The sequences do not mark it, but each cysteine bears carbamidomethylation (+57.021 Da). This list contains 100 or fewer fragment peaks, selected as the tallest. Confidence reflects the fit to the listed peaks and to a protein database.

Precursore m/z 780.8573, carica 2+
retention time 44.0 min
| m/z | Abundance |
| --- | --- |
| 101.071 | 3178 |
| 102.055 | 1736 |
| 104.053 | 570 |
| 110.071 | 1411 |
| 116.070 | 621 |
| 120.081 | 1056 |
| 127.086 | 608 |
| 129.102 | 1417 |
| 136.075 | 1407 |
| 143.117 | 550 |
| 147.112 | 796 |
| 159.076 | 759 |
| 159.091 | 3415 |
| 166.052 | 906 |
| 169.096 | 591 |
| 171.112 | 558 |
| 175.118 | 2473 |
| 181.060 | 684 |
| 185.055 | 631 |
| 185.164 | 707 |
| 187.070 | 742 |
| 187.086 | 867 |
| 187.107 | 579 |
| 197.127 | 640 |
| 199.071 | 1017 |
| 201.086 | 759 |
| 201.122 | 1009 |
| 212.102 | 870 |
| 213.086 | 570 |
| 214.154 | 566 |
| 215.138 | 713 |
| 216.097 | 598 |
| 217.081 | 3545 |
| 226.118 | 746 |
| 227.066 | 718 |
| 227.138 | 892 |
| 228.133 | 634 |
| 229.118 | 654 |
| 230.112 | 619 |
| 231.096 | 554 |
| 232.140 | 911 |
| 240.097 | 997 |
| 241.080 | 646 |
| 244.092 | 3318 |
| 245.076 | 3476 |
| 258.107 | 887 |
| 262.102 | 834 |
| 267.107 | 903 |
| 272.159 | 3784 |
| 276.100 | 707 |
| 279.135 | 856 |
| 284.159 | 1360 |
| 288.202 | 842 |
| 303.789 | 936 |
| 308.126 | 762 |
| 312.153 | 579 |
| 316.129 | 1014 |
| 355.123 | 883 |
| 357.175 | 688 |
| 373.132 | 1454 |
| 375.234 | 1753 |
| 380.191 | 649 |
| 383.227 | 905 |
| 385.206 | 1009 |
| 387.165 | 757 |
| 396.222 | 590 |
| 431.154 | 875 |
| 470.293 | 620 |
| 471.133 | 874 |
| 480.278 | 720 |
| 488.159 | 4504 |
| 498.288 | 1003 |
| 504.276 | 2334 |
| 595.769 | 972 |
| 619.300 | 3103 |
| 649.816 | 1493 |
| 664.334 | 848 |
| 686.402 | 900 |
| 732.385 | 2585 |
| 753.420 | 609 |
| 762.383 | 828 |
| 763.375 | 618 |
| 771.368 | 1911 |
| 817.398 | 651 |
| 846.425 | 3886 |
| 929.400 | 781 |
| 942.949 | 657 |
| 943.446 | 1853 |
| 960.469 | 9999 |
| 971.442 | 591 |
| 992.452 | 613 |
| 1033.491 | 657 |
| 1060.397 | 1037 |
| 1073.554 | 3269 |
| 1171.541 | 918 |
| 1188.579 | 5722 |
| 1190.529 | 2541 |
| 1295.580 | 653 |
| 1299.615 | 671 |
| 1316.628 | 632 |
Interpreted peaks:
Imm-Q	101.071
Imm-E	102.055
y1	175.118
int. SL	201.122
int. QD-28	216.097
a2	217.081
b2-18	227.066
int. IN	228.133
int. DI	229.118
int. EQ-28	230.112
int. EQ-18	240.097
int. QD	244.092
b2	245.076
int. EQ	258.107
y2	288.202
b3-18	355.123
int. QDI	357.175
b3	373.132
y3	375.234
b4-17	471.133
b4	488.159
y4	504.276
y5	619.300
y11-18(2+)	649.816
y6	732.385
y7	846.425
y8-17	943.446
y8	960.469
y9	1073.554
y10	1188.579
y11-17	1299.615
y11	1316.628
Putative peptide: DEQDINNLDESLR
Match confidence: almost certain, 99%
Formula: C62H101N19O28
Theoretical neutral mass: 1559.7063 Da
Precursor mass error: -4.0 ppm
Bonds covered: 11 of 12
Source protein: Gelsolin-like protein 1 (LOC116300251, A0A6P8IEX9)
Position in protein: 242-254
Cleavage: one end was not made by the enzyme
Residues whose order the peaks leave open: D1-E2

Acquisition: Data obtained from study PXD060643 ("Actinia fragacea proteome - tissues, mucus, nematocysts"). Sample origin: Actinia fragacea. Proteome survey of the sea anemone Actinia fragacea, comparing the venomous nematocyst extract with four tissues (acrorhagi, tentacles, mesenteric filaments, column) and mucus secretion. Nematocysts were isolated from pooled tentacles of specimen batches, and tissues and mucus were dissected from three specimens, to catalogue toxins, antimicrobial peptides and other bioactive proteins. SDT lysis with sonication (tissues homogenised), FASP with trypsin digestion, C18 desalting; nano-LC-MS/MS on PepMap C18 column, Q Exactive HF, positive mode, data-dependent top-15 acquisition. Enzymatic digestion was performed using trypsin. Peptides were fragmented with HCD and the spectra were recorded on Q Exactive HF.